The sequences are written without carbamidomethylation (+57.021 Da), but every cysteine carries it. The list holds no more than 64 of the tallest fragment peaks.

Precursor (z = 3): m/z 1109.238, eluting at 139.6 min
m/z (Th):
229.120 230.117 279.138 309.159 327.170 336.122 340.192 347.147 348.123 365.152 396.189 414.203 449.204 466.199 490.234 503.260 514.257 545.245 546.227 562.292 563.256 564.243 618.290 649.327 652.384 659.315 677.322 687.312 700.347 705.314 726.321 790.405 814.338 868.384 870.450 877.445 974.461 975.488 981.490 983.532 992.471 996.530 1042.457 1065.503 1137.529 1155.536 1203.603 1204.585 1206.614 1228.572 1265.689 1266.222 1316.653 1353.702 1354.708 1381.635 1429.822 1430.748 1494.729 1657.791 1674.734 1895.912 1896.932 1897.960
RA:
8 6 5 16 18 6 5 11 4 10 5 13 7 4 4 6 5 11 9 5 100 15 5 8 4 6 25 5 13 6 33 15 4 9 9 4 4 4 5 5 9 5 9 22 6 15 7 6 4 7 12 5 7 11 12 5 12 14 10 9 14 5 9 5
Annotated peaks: 700.35 [y6] | 1354.71 [y12 M+1] | 1353.70 [y12] | 545.25 [b4-NH3] | 870.45 [y8] | 1896.93 [y17] | 1203.60 [b9] | 1316.65 [b10] | 983.53 [y9] | 975.49 [b7]
What it could be:
1. REEFVQWVELLPDTQ[Deamidated]TPSWLGLPNNAER (0.30)
2. REEFVQ[Deamidated]WVELLPDTQTPSWLGLPNNAER (0.05)
Precursor neutral mass: 3324.692 Da

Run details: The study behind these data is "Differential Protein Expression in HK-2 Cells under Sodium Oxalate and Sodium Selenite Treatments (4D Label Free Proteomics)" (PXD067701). In terms of species, the sample is from Homo sapiens. The proteins underwent trypsin digestion. The measurements used Q Exactive as the mass spectrometer and HCD for fragmentation.